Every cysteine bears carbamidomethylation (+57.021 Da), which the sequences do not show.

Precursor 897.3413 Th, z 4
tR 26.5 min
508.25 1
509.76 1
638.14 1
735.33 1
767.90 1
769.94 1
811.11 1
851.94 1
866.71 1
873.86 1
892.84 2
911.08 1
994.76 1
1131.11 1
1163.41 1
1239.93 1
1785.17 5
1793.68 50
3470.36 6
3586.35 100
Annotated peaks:
508.25	y9^2+
892.84	prec-18^4+
1793.68	prec^2+
3586.35	prec
Top hit: EGEET[Phospho]EGS[Phospho]EEDDKENDKTEEMPNDSVLENK 10%; or EGEETEGS[Phospho]EEDDKENDKT[Phospho]EEMPNDSVLENK 10%; or EGEETEGS[Phospho]EEDDKENDKTEEMPNDS[Phospho]VLENK 10%; or EGEET[Phospho]EGSEEDDKENDKT[Phospho]EEMPNDSVLENK 10%; or other 60%
Same sequence; the site is what is uncertain.
Neutral mass: 3585.336 Da

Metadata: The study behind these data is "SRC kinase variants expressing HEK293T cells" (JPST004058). Species of origin: Homo sapiens. Experimental condition: strain: HEK293T; material: cell lysate; extract: TiO2 phosphopeptide enrichment; genotype: GFP only (control). Digestion of the proteins employed trypsin.